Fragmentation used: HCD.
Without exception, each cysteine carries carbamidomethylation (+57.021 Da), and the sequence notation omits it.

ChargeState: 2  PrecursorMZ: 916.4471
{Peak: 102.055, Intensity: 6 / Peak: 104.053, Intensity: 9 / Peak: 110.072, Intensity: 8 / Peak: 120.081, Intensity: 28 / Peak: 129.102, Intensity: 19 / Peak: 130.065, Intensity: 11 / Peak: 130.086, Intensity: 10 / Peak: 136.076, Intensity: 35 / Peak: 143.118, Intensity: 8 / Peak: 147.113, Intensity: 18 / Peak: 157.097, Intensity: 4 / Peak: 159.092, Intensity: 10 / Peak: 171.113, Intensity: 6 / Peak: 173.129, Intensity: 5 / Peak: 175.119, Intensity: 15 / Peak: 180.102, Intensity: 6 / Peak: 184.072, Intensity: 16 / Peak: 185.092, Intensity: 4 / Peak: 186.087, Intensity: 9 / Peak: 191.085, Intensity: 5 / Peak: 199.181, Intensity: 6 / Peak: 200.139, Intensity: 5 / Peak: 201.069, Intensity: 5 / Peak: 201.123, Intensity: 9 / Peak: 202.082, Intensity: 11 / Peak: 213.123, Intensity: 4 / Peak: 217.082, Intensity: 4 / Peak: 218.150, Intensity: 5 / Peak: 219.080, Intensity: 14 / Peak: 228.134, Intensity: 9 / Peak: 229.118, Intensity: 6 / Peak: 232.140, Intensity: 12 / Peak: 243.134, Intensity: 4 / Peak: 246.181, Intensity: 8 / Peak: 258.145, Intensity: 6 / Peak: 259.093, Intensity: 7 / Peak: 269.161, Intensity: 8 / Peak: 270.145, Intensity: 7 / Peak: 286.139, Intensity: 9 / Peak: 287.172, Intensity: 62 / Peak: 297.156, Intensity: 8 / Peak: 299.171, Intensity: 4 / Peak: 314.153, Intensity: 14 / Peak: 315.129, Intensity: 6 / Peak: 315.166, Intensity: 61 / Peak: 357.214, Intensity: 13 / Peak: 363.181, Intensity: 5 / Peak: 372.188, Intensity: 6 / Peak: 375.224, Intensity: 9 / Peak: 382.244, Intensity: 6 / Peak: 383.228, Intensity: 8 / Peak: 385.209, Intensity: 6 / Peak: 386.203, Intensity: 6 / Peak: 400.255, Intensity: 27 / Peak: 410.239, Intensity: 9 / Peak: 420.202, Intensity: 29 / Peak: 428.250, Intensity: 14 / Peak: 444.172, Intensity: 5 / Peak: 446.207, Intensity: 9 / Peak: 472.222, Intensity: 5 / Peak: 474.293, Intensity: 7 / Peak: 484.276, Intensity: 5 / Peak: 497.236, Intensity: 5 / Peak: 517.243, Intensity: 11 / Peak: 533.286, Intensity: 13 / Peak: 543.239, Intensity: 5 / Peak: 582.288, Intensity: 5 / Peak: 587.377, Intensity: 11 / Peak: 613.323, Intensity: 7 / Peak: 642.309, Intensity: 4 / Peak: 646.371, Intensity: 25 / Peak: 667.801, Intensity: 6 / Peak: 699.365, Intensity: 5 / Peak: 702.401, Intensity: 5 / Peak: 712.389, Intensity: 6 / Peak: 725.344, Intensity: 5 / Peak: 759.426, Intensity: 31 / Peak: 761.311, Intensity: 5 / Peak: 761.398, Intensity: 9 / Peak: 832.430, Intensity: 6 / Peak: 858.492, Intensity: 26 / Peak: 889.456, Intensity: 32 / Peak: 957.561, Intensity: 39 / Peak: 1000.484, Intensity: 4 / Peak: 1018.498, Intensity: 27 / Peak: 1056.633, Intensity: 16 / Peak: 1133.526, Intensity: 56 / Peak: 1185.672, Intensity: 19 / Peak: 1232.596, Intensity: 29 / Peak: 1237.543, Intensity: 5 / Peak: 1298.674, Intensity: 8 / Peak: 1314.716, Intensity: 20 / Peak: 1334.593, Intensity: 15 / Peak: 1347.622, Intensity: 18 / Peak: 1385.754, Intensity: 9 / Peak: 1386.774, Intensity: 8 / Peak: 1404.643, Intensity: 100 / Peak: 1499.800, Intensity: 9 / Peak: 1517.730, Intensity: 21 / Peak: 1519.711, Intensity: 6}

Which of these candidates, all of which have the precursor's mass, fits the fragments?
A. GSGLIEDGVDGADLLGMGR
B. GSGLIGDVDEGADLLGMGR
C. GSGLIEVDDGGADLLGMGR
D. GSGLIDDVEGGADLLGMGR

It's B: GSGLIGDVDEGADLLGMGR. Tally of matched b and y ions: 14 for A, 19 for B, 14 for C and 14 for D.

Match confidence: 99%
Peak labels:
102.055,immonium E
104.053,immonium M
143.118,int. GL-CO
171.113,int. GL
175.119,y1
184.072,b3-H2O
201.123,int. DL-CO
202.082,b3
229.118,int. DL
232.140,y2
258.145,int. SGL
286.139,int. IGD
287.172,a4
297.156,b4-H2O
315.166,b4
363.181,y3
385.209,int. IGDV
400.255,a5
410.239,b5-H2O
420.202,y4
428.250,b5
533.286,y5
582.288,b7-H2O
646.371,y6
699.365,b8
761.398,y7
832.430,y8
889.456,y9
1000.484,y10-H2O
1018.498,y10
1133.526,y11
1232.596,y12
1347.622,y13
1404.643,y14
1517.730,y15